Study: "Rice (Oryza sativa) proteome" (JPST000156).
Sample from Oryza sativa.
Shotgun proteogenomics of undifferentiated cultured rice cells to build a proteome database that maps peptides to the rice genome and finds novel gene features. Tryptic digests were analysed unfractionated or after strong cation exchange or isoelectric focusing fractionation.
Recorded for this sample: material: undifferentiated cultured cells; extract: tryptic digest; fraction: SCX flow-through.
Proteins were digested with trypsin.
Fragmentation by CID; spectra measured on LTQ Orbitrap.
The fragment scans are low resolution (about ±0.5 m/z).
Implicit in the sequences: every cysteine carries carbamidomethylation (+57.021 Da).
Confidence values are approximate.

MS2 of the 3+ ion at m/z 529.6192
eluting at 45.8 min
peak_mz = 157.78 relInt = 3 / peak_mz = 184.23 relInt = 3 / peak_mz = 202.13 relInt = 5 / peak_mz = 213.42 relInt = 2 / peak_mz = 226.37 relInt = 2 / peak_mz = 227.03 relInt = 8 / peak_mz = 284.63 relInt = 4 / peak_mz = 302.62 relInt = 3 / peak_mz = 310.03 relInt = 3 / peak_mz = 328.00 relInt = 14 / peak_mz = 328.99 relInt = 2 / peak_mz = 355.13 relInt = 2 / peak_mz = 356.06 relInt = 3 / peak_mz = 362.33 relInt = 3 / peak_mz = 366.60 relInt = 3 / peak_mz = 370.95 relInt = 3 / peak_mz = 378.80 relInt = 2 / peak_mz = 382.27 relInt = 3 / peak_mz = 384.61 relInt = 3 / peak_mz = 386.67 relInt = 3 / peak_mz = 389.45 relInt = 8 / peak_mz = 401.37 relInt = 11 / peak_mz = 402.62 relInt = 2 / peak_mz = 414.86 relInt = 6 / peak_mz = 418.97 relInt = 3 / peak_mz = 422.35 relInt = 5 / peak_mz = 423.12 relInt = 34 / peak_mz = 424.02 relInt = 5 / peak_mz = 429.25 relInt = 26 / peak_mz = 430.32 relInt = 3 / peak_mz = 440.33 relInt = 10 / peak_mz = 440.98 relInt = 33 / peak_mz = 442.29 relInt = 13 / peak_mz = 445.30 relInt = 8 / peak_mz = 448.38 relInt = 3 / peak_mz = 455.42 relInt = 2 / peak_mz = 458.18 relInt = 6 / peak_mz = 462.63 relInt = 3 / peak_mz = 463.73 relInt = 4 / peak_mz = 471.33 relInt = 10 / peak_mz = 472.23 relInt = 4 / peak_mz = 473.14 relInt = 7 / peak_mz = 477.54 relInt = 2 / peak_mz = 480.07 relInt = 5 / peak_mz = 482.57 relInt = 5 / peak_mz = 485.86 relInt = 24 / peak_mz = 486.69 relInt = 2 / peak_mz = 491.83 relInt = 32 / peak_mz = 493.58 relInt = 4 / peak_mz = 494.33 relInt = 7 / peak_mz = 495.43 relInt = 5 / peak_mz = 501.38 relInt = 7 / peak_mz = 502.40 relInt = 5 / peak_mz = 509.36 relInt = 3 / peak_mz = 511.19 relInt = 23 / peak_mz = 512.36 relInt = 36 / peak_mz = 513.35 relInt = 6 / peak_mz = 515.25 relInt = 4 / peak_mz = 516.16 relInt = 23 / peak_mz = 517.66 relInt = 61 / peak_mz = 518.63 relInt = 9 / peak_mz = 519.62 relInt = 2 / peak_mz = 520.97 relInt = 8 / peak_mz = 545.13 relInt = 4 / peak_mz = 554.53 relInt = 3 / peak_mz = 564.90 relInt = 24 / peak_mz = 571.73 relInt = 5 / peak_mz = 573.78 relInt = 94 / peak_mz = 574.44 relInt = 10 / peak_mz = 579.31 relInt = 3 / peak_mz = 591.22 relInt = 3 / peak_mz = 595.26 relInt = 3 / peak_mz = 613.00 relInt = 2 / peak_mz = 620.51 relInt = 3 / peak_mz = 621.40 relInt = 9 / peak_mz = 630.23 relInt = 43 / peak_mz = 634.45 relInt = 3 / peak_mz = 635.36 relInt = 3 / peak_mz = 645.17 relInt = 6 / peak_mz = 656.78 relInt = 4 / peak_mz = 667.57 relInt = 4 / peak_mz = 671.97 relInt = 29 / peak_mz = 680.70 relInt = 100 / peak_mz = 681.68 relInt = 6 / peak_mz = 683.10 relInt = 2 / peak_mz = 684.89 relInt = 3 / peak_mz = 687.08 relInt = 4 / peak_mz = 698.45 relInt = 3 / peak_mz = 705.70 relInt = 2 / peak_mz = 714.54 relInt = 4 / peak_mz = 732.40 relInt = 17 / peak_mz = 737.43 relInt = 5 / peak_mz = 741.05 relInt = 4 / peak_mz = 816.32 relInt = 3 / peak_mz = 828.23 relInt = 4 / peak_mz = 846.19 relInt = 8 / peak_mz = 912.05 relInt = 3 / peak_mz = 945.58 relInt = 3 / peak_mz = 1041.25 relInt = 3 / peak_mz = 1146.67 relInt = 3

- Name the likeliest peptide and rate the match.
  (ac)-AITLSNVNSEAGLQK, probability 0.99

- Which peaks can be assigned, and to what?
  227.03 = b2, 328.00 = b3, 440.98 = b4, 445.30 = y4, 516.16 = y5, 564.90 = y11-H2O++, 573.78 = y11++, 621.40 = y12-H2O++, 630.23 = y12++, 645.17 = y6, 671.97 = y13-H2O++, 680.70 = y13++, 732.40 = y7, 846.19 = y8

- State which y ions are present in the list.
  y4, y5, y6, y7, y8, y11, y12 and y13.

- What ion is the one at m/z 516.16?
  That's y5 at m/z 516.16, in other words the last 5 residues (AGLQK), charge 1+.

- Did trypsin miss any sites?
  There are none.

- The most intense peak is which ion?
  At m/z 680.70 the ion is y13++, which denotes the last 13 residues (TLSNVNSEAGLQK), charge 2+.